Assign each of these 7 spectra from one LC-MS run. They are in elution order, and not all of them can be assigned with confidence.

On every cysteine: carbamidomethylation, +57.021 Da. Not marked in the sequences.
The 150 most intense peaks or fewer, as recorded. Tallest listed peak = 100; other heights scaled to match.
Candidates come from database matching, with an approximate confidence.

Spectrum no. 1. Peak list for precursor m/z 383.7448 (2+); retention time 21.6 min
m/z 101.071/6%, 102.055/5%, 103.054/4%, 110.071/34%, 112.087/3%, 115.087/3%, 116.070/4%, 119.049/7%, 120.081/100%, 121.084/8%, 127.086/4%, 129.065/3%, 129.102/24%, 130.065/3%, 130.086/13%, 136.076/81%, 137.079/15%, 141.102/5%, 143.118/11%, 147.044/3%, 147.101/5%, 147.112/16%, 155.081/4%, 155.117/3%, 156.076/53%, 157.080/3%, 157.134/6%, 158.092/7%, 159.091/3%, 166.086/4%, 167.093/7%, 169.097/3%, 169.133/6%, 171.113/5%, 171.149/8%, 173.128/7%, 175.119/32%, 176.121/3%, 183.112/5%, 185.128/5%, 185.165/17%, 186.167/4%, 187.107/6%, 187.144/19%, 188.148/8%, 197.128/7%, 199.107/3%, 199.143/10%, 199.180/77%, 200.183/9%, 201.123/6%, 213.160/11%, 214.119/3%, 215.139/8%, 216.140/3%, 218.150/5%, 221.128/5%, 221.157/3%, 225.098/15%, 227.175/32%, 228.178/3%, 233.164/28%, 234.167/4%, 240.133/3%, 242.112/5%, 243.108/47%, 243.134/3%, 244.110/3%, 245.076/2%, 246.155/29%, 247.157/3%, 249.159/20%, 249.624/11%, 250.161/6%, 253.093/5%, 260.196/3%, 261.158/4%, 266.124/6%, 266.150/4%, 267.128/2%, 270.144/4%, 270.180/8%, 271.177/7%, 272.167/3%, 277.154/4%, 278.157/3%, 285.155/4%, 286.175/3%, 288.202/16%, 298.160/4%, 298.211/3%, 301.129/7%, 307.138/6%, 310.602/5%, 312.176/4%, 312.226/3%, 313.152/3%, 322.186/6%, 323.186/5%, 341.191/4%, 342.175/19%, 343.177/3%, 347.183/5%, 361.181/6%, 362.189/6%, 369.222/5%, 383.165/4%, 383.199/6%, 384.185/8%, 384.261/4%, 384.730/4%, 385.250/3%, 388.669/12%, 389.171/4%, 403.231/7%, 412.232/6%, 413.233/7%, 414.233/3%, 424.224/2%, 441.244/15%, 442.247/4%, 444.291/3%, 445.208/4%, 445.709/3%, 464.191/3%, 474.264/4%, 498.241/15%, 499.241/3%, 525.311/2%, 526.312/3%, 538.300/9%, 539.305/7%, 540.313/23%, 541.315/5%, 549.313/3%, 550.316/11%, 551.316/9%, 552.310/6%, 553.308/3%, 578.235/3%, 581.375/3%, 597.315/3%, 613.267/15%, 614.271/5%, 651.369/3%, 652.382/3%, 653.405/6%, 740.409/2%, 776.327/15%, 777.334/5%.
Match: ILVVVSH
Estimated confidence: high
Peak labels:
199.180  a2
156.076  y1
243.108  y2
110.071  imm. H
227.175  b2
540.313  y5
342.175  y3
441.244  y4
225.098  y2-H2O
200.183  a2+i
541.315  y5+i
221.128  y4²⁺
442.247  y4+i
228.178  b2+i
343.177  y3+i
298.211  internal VVV
312.226  internal LVV
244.110  y2+i
286.175  internal VVS
157.080  y1+i

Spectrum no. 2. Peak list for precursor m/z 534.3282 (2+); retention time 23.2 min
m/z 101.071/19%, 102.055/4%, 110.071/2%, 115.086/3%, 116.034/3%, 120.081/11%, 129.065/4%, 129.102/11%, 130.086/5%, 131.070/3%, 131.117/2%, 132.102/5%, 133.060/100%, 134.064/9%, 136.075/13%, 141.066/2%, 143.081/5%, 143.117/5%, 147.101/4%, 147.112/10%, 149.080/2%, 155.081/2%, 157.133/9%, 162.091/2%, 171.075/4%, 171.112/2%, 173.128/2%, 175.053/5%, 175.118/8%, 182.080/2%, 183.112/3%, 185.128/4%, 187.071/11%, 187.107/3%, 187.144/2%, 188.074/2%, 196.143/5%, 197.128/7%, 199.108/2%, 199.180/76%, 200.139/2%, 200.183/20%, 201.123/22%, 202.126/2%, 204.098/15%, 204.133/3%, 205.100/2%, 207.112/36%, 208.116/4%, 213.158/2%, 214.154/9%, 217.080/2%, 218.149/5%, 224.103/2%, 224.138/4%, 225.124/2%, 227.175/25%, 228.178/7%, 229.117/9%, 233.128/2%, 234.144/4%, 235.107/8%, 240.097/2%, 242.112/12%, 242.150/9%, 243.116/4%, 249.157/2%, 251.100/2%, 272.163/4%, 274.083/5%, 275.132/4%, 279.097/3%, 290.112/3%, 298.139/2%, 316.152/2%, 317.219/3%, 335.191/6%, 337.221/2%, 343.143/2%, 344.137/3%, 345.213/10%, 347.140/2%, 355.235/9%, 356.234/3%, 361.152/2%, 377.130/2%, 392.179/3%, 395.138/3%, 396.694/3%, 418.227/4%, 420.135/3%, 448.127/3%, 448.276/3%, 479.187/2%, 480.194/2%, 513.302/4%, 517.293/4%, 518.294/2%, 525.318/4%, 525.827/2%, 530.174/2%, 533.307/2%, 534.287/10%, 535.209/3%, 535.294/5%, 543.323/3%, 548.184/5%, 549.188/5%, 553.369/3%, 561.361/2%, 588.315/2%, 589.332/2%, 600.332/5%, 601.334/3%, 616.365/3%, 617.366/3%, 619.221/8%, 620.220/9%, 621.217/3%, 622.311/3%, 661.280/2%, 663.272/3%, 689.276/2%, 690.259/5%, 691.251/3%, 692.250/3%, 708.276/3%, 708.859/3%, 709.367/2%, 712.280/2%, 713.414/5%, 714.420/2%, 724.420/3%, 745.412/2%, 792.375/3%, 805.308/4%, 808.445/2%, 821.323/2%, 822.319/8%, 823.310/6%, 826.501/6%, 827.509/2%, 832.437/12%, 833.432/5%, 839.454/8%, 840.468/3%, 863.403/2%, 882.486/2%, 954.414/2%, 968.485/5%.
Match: QIILSPAPTK
Estimated confidence: low
Lower-ranked matches: QIIISAPTPK (very low)
Peak labels for the leading candidate:
101.071  a1
129.102  y1-H2O
345.213  y3
147.112  y1
214.154  a2
242.150  b2
355.235  b3
826.501  y8
600.332  y6
130.086  y1-NH3
713.414  y7
525.318  precursor-H2O²⁺
224.138  b2-H2O
513.302  y5
601.334  y6+i
356.234  b3+i
714.420  y7+i
225.124  b2-NH3
337.221  b3-H2O
827.509  y8+i

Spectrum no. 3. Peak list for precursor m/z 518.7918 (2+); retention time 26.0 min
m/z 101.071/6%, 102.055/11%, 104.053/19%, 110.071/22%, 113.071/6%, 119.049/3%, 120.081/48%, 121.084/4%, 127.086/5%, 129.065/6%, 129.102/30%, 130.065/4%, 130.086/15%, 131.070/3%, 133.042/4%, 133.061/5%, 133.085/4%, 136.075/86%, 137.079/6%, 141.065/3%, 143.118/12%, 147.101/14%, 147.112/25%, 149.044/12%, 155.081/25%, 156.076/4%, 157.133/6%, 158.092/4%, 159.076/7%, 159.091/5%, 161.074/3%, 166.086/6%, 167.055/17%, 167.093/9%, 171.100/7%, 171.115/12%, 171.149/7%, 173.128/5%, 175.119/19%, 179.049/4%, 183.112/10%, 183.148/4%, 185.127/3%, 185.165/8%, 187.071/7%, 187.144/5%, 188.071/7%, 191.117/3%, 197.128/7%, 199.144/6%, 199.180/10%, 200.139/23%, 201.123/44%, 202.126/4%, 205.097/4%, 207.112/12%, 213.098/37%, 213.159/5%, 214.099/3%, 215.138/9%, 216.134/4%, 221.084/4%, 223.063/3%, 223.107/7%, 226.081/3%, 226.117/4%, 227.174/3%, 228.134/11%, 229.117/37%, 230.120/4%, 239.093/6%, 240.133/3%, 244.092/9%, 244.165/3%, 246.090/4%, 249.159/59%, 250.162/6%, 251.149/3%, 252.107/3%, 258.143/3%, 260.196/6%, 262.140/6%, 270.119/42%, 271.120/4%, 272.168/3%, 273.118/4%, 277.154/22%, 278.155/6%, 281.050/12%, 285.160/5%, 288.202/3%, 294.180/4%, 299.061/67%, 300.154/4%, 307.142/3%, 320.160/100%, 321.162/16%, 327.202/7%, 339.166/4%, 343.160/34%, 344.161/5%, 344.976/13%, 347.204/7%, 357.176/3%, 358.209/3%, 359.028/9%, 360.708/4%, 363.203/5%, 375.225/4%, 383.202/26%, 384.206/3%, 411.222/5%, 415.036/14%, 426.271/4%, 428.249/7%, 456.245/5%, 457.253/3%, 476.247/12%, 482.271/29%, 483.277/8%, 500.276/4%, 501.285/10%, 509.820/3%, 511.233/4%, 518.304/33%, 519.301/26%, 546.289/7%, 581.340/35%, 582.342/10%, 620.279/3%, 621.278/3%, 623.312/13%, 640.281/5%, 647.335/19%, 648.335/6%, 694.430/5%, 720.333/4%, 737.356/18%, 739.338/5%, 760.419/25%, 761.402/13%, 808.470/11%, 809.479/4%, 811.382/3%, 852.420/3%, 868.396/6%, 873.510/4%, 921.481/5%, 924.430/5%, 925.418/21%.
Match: YLITGNLDK
Estimated confidence: fairly high
Peak labels:
136.075  imm. Y
249.159  a2
129.102  y1-H2O
147.112  y1
760.419  y7
277.154  b2
647.335  y6
130.086  y1-NH3
428.249  y8-H2O²⁺
546.289  y5
250.162  a2+i
278.155  b2+i
262.140  y2
137.079  imm. Y+i
648.335  y6+i
873.510  y8
375.225  y3

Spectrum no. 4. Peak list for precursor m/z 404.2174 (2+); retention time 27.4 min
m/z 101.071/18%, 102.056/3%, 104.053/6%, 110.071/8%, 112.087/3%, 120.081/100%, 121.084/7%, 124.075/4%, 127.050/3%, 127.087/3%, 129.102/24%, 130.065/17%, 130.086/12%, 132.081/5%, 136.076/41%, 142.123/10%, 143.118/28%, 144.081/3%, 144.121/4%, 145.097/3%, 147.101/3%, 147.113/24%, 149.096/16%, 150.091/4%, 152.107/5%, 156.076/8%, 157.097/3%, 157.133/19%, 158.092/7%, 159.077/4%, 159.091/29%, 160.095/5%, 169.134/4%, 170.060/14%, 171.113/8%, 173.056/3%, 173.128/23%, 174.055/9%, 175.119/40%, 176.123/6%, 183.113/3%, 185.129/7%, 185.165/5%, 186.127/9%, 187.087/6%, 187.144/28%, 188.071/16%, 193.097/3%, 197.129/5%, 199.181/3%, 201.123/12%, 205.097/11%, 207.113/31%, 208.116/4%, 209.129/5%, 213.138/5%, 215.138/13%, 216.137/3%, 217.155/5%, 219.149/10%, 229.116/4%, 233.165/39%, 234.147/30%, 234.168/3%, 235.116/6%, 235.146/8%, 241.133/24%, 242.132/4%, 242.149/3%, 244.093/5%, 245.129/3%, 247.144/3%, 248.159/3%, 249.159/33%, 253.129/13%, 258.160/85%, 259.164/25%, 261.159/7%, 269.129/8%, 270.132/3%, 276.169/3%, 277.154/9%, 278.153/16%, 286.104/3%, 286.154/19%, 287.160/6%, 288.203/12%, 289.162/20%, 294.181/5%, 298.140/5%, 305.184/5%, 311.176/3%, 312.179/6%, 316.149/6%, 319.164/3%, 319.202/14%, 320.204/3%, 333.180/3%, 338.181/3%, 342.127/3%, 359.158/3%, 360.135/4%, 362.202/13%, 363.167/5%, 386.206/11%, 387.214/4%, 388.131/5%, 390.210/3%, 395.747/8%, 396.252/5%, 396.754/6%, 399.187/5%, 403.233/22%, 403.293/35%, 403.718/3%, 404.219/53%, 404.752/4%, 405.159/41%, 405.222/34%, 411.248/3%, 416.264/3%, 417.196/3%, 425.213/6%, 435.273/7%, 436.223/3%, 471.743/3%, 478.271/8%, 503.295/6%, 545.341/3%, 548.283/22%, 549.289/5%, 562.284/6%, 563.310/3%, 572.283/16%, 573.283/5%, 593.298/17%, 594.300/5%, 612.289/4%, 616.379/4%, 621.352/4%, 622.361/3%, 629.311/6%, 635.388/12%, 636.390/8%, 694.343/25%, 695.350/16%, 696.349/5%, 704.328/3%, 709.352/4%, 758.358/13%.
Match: LTDSLMK
Estimated confidence: medium
Peak labels:
404.219  precursor²⁺
187.144  a2
694.343  y6
147.113  y1
129.102  y1-H2O
593.298  y5
695.350  y6+i
278.153  y2
215.138  b2
130.086  y1-NH3
478.271  y4
104.053  imm. M
696.349  y6+2i
399.187  b4-H2O
197.129  b2-H2O
594.300  y5+i
417.196  b4

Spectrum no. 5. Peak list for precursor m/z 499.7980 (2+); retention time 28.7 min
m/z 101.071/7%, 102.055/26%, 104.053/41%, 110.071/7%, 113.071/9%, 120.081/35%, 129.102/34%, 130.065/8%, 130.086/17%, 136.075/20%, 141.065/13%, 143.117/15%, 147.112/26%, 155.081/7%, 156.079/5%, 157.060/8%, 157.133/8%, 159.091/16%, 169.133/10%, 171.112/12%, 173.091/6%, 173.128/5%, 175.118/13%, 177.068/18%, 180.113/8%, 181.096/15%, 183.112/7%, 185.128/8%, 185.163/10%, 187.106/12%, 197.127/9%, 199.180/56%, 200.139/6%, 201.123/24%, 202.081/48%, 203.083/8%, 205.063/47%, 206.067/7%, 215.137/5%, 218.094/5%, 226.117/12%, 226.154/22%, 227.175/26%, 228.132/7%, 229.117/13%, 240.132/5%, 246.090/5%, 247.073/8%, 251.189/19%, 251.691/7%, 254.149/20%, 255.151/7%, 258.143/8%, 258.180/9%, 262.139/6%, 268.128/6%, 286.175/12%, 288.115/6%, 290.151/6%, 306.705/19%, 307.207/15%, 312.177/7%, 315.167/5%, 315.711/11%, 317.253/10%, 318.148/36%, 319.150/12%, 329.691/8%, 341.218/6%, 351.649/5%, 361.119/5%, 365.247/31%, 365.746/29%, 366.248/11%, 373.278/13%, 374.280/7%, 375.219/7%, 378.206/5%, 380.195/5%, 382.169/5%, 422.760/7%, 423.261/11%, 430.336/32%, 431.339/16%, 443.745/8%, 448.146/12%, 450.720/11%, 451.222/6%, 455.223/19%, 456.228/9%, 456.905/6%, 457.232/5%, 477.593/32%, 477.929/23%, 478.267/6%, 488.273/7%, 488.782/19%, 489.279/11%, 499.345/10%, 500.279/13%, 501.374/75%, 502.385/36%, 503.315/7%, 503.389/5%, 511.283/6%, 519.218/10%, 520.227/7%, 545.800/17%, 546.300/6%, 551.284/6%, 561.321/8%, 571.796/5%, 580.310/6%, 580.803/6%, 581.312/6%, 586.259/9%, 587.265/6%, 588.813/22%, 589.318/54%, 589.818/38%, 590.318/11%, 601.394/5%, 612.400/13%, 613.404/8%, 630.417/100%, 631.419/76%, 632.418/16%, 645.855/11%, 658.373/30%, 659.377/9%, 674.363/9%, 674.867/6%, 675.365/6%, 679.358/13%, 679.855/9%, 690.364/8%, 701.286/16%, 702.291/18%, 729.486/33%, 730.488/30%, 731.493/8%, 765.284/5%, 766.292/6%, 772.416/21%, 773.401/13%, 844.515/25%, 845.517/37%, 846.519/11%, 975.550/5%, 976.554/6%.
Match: LLNPSVLDK
Estimated confidence: medium
Peak labels:
199.180  a2
129.102  y1-H2O
658.373  y6
227.175  b2
147.112  y1
772.416  y7
130.086  y1-NH3
659.377  y6+i
561.321  y5
329.691  y6²⁺
375.219  y3
262.139  y2
341.218  b3

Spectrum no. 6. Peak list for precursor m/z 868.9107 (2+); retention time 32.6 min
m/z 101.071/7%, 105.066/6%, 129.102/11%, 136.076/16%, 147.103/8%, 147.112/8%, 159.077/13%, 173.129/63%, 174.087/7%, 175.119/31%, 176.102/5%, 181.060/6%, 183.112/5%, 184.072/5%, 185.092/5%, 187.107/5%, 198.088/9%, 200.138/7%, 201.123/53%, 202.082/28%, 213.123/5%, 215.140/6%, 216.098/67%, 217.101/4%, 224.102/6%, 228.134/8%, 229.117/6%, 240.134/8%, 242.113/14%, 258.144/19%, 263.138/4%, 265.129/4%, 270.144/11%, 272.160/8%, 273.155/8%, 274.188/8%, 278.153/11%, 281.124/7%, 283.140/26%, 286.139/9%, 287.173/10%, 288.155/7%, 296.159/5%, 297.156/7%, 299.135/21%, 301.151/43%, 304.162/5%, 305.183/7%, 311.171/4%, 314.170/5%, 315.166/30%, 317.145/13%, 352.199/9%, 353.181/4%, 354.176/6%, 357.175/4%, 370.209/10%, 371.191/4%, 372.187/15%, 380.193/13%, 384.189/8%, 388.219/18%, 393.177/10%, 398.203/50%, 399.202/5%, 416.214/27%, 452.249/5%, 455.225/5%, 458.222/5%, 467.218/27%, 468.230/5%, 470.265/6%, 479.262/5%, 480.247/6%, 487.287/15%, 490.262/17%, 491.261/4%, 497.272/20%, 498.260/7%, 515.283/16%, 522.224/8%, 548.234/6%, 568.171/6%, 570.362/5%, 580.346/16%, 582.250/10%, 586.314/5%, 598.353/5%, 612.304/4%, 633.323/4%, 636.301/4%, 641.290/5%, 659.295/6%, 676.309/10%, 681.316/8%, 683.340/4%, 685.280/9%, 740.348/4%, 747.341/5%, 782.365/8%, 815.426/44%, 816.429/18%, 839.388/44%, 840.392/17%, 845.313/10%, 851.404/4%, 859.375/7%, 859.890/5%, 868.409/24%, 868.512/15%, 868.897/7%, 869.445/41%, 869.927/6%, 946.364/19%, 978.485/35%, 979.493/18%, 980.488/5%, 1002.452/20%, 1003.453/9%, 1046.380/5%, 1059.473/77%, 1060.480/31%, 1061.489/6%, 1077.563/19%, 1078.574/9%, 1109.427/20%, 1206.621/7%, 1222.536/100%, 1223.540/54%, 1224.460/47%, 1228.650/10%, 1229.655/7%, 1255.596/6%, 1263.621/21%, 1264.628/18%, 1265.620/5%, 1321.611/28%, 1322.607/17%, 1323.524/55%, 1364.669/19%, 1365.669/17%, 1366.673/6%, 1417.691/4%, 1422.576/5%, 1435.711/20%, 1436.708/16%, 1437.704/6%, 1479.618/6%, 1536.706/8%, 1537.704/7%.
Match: SISQVYGYGTVDYER
Estimated confidence: high
Peak labels:
1222.536  y10
1059.473  y9
173.129  a2
1223.540  y10+i
201.123  b2
398.203  b4-H2O
839.388  y7
1060.480  y9+i
175.119  y1
315.166  internal SQV
1321.611  y11
416.214  b4
1002.452  y8
497.272  b5-H2O
258.144  internal GTV
388.219  a4
840.392  y7+i
1322.607  y11+i
136.076  imm. Y
515.283  b5
487.287  a5
270.144  b3-H2O
582.250  y4
1003.453  y8+i
782.365  y6
1536.706  y13
681.316  y5
240.134  internal GTV-H2O
101.071  imm. Q
498.260  b5-NH3
297.156  internal SQV-H2O
288.155  b3
1537.704  y13+i
1061.489  y9+2i
399.202  b4-H2O+i
304.162  y2
183.112  b2-H2O

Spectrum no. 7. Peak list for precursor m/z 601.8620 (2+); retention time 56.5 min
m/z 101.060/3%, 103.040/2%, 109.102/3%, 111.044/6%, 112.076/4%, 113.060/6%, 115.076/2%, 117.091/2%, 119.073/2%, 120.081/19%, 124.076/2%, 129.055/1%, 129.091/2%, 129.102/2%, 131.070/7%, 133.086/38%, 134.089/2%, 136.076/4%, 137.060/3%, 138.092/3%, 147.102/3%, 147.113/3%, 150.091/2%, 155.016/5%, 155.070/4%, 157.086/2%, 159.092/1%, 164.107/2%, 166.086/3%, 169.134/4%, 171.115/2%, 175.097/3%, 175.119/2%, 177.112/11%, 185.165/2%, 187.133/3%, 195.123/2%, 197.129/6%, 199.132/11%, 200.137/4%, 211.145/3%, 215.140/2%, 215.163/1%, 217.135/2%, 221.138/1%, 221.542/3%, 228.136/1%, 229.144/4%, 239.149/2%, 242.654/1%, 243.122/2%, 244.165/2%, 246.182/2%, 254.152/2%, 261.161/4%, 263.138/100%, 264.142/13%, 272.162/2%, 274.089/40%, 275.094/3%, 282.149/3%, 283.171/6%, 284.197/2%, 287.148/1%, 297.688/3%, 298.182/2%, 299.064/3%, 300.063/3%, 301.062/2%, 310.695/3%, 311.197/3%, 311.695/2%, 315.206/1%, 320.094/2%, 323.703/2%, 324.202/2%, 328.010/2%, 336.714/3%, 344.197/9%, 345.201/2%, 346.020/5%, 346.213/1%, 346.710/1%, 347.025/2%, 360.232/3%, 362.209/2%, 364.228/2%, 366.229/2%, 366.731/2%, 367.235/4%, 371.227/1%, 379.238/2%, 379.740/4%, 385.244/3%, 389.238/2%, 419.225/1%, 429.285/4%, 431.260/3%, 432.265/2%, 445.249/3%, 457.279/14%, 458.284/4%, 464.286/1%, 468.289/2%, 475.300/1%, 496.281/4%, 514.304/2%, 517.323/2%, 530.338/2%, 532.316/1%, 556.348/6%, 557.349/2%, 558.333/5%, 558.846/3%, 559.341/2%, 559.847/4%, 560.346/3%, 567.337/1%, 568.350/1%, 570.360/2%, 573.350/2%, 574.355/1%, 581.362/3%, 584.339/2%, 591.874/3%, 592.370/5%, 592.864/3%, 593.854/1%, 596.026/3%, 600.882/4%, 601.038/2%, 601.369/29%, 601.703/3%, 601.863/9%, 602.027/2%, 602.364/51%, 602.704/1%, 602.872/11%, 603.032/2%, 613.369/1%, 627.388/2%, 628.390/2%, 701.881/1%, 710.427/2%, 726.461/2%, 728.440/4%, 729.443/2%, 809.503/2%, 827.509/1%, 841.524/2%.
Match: IGITPVFLVPF
Estimated confidence: high
Peak labels:
263.138  y2
120.081  imm. F
457.279  y4-H2O
264.142  y2+i
601.863  precursor²⁺
344.197  y3-H2O
556.348  internal PVFLV
728.440  b7
367.235  b4-H2O
458.284  y4-H2O+i
581.362  b6
592.864  precursor-H2O²⁺
166.086  y1
360.232  internal VFL
385.244  b4
362.209  y3
841.524  b8
272.162  internal GIT
710.427  b7-H2O
284.197  b3
254.152  internal GIT-H2O
171.115  b2
557.349  internal PVFLV+i
345.201  y3-H2O+i
729.443  b7+i
464.286  b5-H2O
475.300  y4

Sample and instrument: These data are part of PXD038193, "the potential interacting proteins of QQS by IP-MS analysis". Source organism: Arabidopsis thaliana. Sample details: material: anthers; time: flower stage 12-15; genotype: QQS overexpression (35S:QQS-GFP); extract: anti-GFP immunoprecipitation. The sample was digested using trypsin. Data were collected with HCD fragmentation on LTQ.